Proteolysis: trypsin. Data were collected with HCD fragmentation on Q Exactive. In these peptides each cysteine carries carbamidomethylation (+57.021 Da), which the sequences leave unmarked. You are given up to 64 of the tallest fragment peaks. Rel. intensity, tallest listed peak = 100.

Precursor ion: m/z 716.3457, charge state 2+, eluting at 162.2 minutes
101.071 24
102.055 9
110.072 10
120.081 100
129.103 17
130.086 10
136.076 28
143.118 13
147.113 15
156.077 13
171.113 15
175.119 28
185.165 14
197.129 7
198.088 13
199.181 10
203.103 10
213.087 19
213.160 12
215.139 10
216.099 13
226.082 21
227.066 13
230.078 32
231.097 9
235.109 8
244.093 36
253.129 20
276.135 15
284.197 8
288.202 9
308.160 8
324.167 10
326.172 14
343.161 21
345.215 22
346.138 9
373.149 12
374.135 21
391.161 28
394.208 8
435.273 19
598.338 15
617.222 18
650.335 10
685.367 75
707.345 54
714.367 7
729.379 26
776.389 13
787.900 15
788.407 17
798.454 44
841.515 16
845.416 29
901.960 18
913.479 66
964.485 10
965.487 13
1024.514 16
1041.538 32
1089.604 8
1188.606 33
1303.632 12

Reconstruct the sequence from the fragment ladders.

For precursor m/z 716.3457 and charge 2+: neutral mass 1430.677 Da.

From a start of water plus a proton (19.018), the y ions read from the C-terminal end:
y1 175.119: +156.101 = R
y2 288.202: +113.083 = L/I
y3 435.273: +147.071 = F
y4 598.338: +163.065 = Y
y5 685.367: +87.029 = S
y6 798.454: +113.087 = L/I
y7 913.479: +115.025 = D
y8 1041.538: +128.059 = Q
y9 1188.606: +147.068 = F
y10 1303.632: +115.026 = D
Going from the last y ion to the whole peptide (MH+): 128.05 = Q

b ions read from the N-terminal end; the starting point is a proton (1.007):
b2 244.093: +243.086 = maybe D + Q, or E + N, or G + W; order not shown
b3 391.161: +147.068 = F

The matched peptide is QDFQDISYFLR, calculated mass 1430.683 Da. These steps cannot tell L from I.

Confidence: 0.99
Peak assignments: 175.119 (y1); 288.202 (y2); 435.273 (y3); 598.338 (y4); 685.367 (y5); 798.454 (y6); 913.479 (y7); 1041.538 (y8); 1188.606 (y9); 1303.632 (y10); 244.093 (b2); 391.161 (b3); 1024.514 (y8-NH3); 226.082 (b2-H2O); 227.066 (b2-NH3); 373.149 (b3-H2O); 374.135 (b3-NH3); 617.222 (b5-NH3); 101.071 (a1); 216.099 (a2); 707.345 (parent-H2O^2); 276.135 (FQ internal); 120.081 (Imm-F); 136.076 (Imm-Y)